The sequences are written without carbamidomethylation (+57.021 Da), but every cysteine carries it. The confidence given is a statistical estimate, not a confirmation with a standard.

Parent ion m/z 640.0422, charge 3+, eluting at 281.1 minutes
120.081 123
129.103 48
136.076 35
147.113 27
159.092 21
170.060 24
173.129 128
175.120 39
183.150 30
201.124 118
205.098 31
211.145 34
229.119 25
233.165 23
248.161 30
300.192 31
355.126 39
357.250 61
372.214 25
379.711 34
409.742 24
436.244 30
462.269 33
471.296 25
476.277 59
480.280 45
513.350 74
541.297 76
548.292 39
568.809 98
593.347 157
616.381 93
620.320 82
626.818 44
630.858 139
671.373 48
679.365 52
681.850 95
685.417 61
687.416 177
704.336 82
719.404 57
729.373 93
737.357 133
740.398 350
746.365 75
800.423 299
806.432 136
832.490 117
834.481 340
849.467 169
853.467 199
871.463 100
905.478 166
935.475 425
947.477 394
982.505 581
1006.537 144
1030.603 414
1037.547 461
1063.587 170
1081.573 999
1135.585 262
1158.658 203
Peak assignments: 175.120 -> y1 +R | 616.381 -> y5 | 687.416 -> y6 +A | 834.481 -> y7 +F | 1030.603 -> y9 +PV | 1158.658 -> y11 +GA | 120.081 -> imm. F | 159.092 -> imm. W
Peptide: WPILLHGAPVFASQILR
Assignment confidence: 90%
Lower-ranked matches: none found
Modifications: none
Share of listed intensity explained: 16%
Cleavages seen: 6 of 16
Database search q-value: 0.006
Source protein: Putative transmembrane protein (BN1205_058950, B9QQJ9)
Residues: 275-291
Taxon: Toxoplasma gondii
Measured neutral mass: 1917.105 Da

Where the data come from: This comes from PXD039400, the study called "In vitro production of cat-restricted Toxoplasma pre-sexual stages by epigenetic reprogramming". Species listed for the study: Homo sapiens and Toxoplasma gondii RH. Conditions of this sample: strain: RH AP2XII-1 mAID / AP2XI-2 mAID; material: infected human foreskin fibroblast cells; genotype: AP2XII-1 and AP2XI-2 conditional double knockdown (auxin-inducible degron); treatment: indole-3-acetic acid (AP2 depletion); time: 48 h; medium: DMEM with 10% fetal bovine serum. Peptides were generated by digestion with trypsin. Spectra from Q Exactive HF.